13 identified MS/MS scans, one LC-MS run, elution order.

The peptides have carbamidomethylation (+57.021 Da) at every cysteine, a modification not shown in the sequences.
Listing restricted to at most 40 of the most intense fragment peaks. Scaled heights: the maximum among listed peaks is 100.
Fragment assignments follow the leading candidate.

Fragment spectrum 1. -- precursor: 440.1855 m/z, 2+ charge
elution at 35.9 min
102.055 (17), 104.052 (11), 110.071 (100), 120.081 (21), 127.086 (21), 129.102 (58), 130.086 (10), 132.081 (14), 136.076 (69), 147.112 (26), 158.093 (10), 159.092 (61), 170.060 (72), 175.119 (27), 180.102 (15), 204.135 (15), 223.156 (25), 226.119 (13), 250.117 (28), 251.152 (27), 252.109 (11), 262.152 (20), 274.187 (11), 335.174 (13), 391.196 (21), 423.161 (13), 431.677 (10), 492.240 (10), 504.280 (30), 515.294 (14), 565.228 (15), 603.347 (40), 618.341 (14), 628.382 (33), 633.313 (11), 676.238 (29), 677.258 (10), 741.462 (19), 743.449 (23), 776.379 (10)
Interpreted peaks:
104.05 → immonium M
129.10 → y_1-H2O
130.09 → y_1-NH3
147.11 → y_1
159.09 → immonium W
204.14 → y_2
335.17 → y_3
431.68 → prec-NH3^2
565.23 → y_5
676.24 → b_5
Peptide: WQDDMGK (prob. 98%)

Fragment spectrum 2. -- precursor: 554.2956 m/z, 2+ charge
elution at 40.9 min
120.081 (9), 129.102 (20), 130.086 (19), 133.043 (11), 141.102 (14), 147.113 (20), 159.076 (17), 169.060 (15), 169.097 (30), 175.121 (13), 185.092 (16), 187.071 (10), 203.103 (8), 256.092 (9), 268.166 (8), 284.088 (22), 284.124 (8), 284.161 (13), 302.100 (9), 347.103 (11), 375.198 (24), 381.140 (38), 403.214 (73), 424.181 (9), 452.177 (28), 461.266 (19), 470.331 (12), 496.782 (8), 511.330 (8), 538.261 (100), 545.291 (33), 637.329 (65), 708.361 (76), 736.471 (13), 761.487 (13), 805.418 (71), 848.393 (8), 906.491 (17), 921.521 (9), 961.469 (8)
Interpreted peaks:
129.10 → y_1-H2O
130.09 → y_1-NH3
133.04 → immonium C(cam)
147.11 → y_1
159.08 → a_2
169.06 → b_2-H2O
187.07 → b_2
347.10 → b_3
461.27 → y_7^2
470.33 → y_4
496.78 → y_8^2
545.29 → prec-H2O^2
761.49 → y_6
848.39 → b_7
921.52 → y_7
961.47 → b_8
Peptide: DACYKPIIK (prob. 99%)
Further peaks fit a co-eluting peptide: EGDPAVYAER, charge 2, m/z 553.76; its peaks: b_3 302.10, y_3 375.20, y_4 538.26, y_5 637.33, y_6 708.36, y_7 805.42

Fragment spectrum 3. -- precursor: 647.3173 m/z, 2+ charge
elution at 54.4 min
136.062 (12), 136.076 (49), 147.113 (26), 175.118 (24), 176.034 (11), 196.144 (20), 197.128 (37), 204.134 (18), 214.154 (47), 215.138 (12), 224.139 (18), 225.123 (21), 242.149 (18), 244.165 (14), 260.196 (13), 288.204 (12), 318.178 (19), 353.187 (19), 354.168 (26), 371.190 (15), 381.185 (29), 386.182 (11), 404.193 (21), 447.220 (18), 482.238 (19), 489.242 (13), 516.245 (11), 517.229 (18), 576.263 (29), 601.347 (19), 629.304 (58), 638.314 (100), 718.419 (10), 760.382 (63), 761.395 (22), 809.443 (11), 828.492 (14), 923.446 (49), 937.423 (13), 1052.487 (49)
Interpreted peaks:
136.08 → immonium Y
147.11 → y_1
204.13 → y_2
214.15 → a_2
224.14 → b_2-H2O
225.12 → b_2-NH3
242.15 → b_2
318.18 → y_3
354.17 → b_3-NH3
371.19 → b_3
447.22 → y_4
516.25 → b_4-H2O
517.23 → b_4-NH3
576.26 → y_5
638.31 → prec-H2O^2
760.38 → y_7
923.45 → y_8
1052.49 → y_9
Peptide: QLEYLAEENGK (prob. 99%)

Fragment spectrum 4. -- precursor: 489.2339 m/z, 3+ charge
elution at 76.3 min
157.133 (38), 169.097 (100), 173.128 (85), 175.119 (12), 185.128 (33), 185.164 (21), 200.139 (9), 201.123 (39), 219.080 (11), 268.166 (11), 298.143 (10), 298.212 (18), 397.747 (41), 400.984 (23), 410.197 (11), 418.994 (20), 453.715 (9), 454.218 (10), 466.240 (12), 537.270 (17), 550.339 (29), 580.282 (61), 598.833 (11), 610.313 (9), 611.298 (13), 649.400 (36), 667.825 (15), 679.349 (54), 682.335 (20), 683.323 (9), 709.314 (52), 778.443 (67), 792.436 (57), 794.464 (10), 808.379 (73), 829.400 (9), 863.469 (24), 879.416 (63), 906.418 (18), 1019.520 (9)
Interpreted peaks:
175.12 → y_1
219.08 → a_2
410.20 → y_6^2
453.72 → y_7^2
454.22 → y_7^2 M+1
610.31 → y_10^2
611.30 → y_4
667.83 → y_11^2
682.34 → y_5
906.42 → y_7
1019.52 → y_8
Peptide: MDSILSHALYCR (prob. 90%)

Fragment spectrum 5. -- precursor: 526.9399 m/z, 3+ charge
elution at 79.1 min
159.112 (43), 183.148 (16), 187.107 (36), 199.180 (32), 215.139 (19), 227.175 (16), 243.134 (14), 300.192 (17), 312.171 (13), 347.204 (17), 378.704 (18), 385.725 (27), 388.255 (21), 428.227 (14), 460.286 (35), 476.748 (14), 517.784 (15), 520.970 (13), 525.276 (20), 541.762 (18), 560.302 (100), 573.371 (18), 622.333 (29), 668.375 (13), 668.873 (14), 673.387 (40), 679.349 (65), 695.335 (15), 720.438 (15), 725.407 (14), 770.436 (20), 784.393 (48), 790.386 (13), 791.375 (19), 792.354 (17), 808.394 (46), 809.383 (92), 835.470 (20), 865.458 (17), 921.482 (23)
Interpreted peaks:
159.11 → y_3^2
215.14 → a_2
243.13 → b_2
300.19 → y_3-NH3
385.73 → y_8^2
388.26 → y_4
560.30 → y_6
673.39 → y_7
695.34 → b_6
770.44 → y_8
791.38 → b_7-H2O
792.35 → b_7-NH3
809.38 → b_7
Peptide: ELHLSDNPLGDAGLK (prob. 99%)
Further peaks fit a co-eluting peptide: KIEEIKDFLLTAR, charge 3, m/z 525.97; its peaks: y_3 347.20, y_4 460.29, y_5 573.37, y_6 720.44, y_7 835.47

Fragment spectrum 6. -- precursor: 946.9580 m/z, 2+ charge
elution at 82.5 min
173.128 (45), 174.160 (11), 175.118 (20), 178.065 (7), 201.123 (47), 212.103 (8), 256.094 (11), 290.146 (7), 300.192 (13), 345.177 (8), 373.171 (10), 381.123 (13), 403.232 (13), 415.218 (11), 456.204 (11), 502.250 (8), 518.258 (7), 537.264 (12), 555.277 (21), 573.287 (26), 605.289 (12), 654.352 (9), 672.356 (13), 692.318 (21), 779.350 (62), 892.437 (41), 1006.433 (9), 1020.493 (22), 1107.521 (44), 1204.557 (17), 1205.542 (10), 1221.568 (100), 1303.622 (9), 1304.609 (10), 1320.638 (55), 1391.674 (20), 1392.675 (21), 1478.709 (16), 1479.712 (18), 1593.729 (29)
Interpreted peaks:
173.13 → a_2
175.12 → y_1
201.12 → b_2
290.15 → y_2
300.19 → b_3
373.17 → internal VDSA
403.23 → y_3
415.22 → b_4
502.25 → b_5
518.26 → y_4
555.28 → b_6-H2O
573.29 → b_6
605.29 → y_5
654.35 → b_7-H2O
672.36 → b_7
692.32 → y_6
779.35 → y_7
892.44 → y_8
1020.49 → y_9
1107.52 → y_10
1221.57 → y_11
1303.62 → y_12-NH3
1320.64 → y_12
1391.67 → y_13
1392.68 → y_13 M+1
1478.71 → y_14
1479.71 → y_14 M+1
1593.73 → y_15
Peptide: SLVDSAVNSQLSSSDLDR (prob. 99%)

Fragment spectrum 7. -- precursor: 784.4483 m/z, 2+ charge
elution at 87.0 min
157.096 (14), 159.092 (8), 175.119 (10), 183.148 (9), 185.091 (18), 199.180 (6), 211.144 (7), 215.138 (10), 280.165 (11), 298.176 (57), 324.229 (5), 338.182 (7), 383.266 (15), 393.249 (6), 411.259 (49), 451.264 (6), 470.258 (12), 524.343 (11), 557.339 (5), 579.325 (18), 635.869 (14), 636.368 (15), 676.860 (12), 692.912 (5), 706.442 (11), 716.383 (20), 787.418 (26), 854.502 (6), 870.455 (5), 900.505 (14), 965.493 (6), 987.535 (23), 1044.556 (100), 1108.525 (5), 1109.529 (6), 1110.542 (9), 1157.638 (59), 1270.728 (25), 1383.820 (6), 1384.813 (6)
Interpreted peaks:
157.10 → a_2
175.12 → y_1
183.15 → internal PI-CO
185.09 → b_2
211.14 → internal PI
280.17 → b_3-H2O
298.18 → b_3
324.23 → internal PIL
338.18 → y_2
383.27 → a_4
393.25 → b_4-H2O
411.26 → b_4
451.26 → y_3
524.34 → b_5
579.33 → y_4
635.87 → y_11^2
636.37 → y_11^2 M+1
716.38 → y_5
787.42 → y_6
900.51 → y_7
987.54 → y_8
1044.56 → y_9
1157.64 → y_10
1270.73 → y_11
1383.82 → y_12
1384.81 → y_12 M+1
Peptide: SPILLGSLAHQIYR (prob. 99%)

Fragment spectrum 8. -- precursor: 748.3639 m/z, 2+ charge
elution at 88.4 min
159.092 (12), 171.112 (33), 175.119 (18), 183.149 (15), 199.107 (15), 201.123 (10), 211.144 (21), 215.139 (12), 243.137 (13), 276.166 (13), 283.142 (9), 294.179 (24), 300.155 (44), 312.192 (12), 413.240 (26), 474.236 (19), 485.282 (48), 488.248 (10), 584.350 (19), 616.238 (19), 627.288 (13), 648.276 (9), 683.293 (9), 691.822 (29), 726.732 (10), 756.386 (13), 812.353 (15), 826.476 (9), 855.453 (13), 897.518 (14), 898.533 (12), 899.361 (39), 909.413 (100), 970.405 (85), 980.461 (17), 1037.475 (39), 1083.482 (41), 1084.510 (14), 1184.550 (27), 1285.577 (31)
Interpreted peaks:
183.15 → a_2
211.14 → b_2
283.14 → internal PGQ
294.18 → y_2
312.19 → b_3
474.24 → internal PTFGA
616.24 → internal PGQSMD
627.29 → y_5
691.82 → y_13^2
812.35 → y_7
909.41 → y_8
980.46 → y_9
1037.48 → y_10
1184.55 → y_11
1285.58 → y_12
Peptide: LPTFGAPGQSMDFK (prob. 99%)

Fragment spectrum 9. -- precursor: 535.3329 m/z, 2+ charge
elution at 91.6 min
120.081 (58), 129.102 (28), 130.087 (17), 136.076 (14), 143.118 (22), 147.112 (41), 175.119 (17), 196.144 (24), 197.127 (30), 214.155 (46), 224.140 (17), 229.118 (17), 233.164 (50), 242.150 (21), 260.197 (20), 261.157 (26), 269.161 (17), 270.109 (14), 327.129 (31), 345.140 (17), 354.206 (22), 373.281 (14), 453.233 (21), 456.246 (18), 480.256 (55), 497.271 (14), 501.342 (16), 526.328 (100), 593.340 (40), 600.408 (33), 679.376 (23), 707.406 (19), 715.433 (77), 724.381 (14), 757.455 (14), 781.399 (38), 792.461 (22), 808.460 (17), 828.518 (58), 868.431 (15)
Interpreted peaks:
129.10 → y_1-H2O
130.09 → y_1-NH3
147.11 → y_1
214.16 → a_2
224.14 → b_2-H2O
229.12 → internal LD
242.15 → b_2
260.20 → y_2
373.28 → y_3
453.23 → b_4-NH3
456.25 → internal LDVQ
501.34 → y_4
526.33 → prec-H2O^2
600.41 → y_5
679.38 → b_6-H2O
715.43 → y_6
792.46 → b_7-H2O
828.52 → y_7
Peptide: QLLDVQLLK (prob. 99%)

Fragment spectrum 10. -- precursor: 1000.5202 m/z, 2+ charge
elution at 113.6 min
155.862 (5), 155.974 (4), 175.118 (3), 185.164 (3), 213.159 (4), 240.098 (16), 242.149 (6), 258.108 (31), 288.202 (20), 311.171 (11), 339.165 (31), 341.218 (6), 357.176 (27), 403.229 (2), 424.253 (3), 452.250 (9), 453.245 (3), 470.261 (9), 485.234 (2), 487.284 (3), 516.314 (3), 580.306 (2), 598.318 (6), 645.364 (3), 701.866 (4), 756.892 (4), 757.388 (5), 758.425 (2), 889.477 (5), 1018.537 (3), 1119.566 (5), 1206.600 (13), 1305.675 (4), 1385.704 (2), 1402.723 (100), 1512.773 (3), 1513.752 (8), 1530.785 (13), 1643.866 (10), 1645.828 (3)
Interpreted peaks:
175.12 → y_1
185.16 → internal VL-CO
213.16 → internal VL
240.10 → b_2-H2O
242.15 → internal LQ
258.11 → b_2
288.20 → y_2
339.17 → b_3-H2O
341.22 → internal QVL
357.18 → b_3
403.23 → y_3
452.25 → b_4-H2O
470.26 → b_4
516.31 → y_4
580.31 → b_5-H2O
598.32 → b_5
645.36 → y_5
701.87 → y_12^2
756.89 → y_13-H2O^2
757.39 → y_13-NH3^2
889.48 → y_7
1119.57 → y_9
1206.60 → y_10
1305.68 → y_11
1385.70 → y_12-NH3
1402.72 → y_12
1512.77 → y_13-H2O
1513.75 → y_13-NH3
1530.79 → y_13
1643.87 → y_14
Peptide: EQVLQPVSTEMLELDIR (prob. 99%)

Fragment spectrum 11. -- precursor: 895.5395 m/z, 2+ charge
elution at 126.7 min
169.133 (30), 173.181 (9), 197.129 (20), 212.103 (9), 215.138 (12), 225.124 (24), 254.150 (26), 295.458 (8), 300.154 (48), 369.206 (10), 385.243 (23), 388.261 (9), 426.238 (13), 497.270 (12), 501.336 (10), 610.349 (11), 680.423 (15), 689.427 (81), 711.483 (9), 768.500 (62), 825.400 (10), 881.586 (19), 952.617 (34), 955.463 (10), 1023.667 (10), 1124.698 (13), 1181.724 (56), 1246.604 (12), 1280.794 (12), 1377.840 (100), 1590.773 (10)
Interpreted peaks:
169.13 → internal PV-CO
197.13 → internal PV
215.14 → a_2
225.12 → b_2-H2O
254.15 → internal PVG
300.15 → b_3
388.26 → y_4
426.24 → internal PVGTA
497.27 → internal PVGTAA
501.34 → y_5
680.42 → y_15-H2O^2
689.43 → y_15^2
711.48 → y_7
768.50 → y_8
881.59 → y_9
952.62 → y_10
1023.67 → y_11
1124.70 → y_12
1181.72 → y_13
1280.79 → y_14
1377.84 → y_15
Peptide: ELGLPVGTAAIGPIIAAVK (prob. 99%)

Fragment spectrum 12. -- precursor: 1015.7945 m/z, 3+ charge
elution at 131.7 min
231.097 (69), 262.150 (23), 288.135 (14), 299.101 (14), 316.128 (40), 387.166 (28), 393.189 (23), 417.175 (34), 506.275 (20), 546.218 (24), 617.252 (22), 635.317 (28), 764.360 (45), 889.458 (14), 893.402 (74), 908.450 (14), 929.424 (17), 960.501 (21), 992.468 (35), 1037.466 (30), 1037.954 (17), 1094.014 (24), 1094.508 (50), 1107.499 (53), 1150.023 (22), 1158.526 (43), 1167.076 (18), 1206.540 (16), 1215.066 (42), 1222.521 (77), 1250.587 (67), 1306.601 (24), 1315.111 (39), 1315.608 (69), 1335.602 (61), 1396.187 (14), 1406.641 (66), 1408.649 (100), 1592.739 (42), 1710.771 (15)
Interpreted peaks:
231.10 → b_2
262.15 → y_2
288.14 → internal EW-CO
316.13 → internal EW
387.17 → internal WEA
393.19 → y_3
417.18 → b_3
506.28 → y_4
546.22 → b_4
617.25 → b_5
635.32 → y_5
764.36 → y_6
893.40 → y_7
929.42 → y_15^2
992.47 → y_8
1037.47 → y_17^2
1094.01 → y_18^2
1094.51 → y_18^2 M+1
1107.50 → y_9
1150.02 → y_19-NH3^2
1158.53 → y_19^2
1206.54 → y_20-NH3^2
1215.07 → y_20^2
1222.52 → y_10
1250.59 → y_21^2
1306.60 → y_22-NH3^2
1315.11 → y_22^2
1315.61 → y_22^2 M+1
1335.60 → y_11
1406.64 → y_12
1592.74 → y_13
1710.77 → b_14
Peptide: TEWEALELTDHQWALDDVEEELMSR (prob. 99%)

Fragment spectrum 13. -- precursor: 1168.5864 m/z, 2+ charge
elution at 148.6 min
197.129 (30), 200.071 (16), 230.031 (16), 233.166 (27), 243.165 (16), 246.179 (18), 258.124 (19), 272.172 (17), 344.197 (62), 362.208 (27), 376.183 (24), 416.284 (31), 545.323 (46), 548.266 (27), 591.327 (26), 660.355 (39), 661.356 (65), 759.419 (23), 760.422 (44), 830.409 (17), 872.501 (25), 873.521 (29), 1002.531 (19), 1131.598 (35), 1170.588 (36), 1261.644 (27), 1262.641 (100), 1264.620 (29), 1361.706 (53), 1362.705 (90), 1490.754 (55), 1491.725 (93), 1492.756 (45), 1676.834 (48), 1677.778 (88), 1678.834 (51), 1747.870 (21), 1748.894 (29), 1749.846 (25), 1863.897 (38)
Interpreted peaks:
197.13 → b_2-H2O
246.18 → y_2
344.20 → b_3-H2O
362.21 → b_3
376.18 → internal FLD
416.28 → y_4
545.32 → y_5
660.36 → y_6
661.36 → b_6
759.42 → y_7
872.50 → y_8
1261.64 → y_11
1676.83 → b_14
Peptide: ITFLDAWEVMEELVDEGLVK (prob. 90%)

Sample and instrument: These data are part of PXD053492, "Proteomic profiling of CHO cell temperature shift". The sample comes from Cricetulus griseus. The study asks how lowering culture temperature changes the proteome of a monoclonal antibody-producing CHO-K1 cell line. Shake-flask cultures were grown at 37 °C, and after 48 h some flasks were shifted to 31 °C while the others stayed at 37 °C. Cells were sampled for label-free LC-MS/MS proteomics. Sample details: strain: CHO-K1 (monoclonal antibody producing); material: cells; medium: SFM-II; treatment: 37 °C (no shift). Enzymatic digestion was performed using trypsin. Which instrument and fragmentation? Orbitrap Eclipse and HCD.